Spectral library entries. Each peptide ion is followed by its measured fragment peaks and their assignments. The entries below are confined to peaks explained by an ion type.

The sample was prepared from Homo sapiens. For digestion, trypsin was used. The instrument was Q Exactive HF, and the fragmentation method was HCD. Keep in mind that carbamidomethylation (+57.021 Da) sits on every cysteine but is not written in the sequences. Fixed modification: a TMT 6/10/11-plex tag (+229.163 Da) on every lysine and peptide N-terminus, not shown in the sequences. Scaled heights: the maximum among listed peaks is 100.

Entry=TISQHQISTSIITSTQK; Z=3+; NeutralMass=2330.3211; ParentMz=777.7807
# mass/charge,Relative intensity,Ion
462.759,100.0,b6++
659.392,64.6,b4
110.072,60.1,H immonium
793.462,34.3,y5
398.729,30.7,b5++
796.451,27.8,b5
230.170,27.4,tag ion
519.301,23.1,b7++
692.414,22.7,y4
376.276,21.6,y1
906.546,19.3,y6
504.334,15.3,y2
605.382,15.0,y3
531.334,13.4,b3
631.398,11.3,a4
553.812,11.2,b8-H2O++
641.382,10.4,b4-H2O
562.817,9.4,b8++
768.456,8.8,a5
266.125,7.7,internal-QH
444.302,7.3,b2
647.851,6.9,b10-H2O++
924.510,6.7,b6
331.218,4.9,b1
1294.745,4.7,y10
1019.630,4.1,y7
1106.665,4.0,y8
604.338,3.7,b9-H2O++
513.323,3.7,b3-H2O
487.308,3.7,y2-NH3
453.754,3.5,b6-H2O++
454.244,3.3,b6-NH3++
510.787,2.5,b7-NH3++
1037.594,2.5,b7
1207.715,2.4,y9
486.323,2.3,y2-H2O
//
Confidence in the match: 0.99

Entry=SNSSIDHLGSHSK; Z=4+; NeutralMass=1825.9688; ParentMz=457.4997
# mass/charge,Relative intensity,Ion
110.072,100.0,H immonium
230.170,46.3,tag ion
463.308,39.8,y2
253.093,23.8,internal-DH
605.309,19.9,b4
833.420,18.8,b6
518.278,18.6,b3
376.276,18.0,y1
431.246,15.0,b2
744.421,13.1,y5
225.098,9.8,internal-SH
587.299,9.1,b4-H2O
490.282,8.8,a3
577.315,8.7,a4
317.201,7.8,b1
366.178,7.3,internal-IDH
500.267,7.2,b3-H2O
223.155,6.9,y2-H2O++
485.743,6.5,b7++
251.150,6.3,internal-HL
300.687,5.5,y3++
600.368,5.0,y3
291.682,5.0,y3-H2O++
857.504,3.6,y6
429.256,3.6,y6++
403.251,3.3,a2
726.410,3.2,y5-H2O
718.393,3.2,b5
687.400,3.1,y4
497.786,3.1,y7++
445.298,3.0,y2-H2O
//
Confidence in the match: 0.99